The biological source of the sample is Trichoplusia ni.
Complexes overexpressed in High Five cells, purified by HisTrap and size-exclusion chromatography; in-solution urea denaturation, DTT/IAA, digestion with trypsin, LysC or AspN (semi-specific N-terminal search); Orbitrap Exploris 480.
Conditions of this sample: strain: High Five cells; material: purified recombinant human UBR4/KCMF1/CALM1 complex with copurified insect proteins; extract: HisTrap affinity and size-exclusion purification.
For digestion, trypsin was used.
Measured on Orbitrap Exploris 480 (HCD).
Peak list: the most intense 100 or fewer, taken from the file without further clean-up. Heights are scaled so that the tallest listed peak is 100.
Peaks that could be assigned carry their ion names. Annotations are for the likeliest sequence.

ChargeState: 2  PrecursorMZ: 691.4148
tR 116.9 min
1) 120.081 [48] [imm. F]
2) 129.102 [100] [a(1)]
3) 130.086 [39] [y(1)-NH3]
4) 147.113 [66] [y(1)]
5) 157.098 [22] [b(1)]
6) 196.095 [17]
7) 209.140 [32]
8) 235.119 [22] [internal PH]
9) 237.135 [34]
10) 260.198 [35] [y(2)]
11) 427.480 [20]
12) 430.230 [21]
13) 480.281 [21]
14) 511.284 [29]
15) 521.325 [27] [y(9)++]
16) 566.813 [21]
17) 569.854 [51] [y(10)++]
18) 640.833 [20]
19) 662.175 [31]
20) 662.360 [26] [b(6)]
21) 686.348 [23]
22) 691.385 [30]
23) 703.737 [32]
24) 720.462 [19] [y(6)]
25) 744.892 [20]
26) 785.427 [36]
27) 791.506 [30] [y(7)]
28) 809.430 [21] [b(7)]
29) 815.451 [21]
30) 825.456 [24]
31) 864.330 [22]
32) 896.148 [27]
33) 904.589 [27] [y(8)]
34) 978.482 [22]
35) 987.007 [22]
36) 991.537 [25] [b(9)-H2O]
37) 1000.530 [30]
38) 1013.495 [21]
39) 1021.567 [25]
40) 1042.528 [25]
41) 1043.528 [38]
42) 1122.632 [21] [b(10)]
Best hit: (carb)-ISPHLAFSLILK (prob. 80%)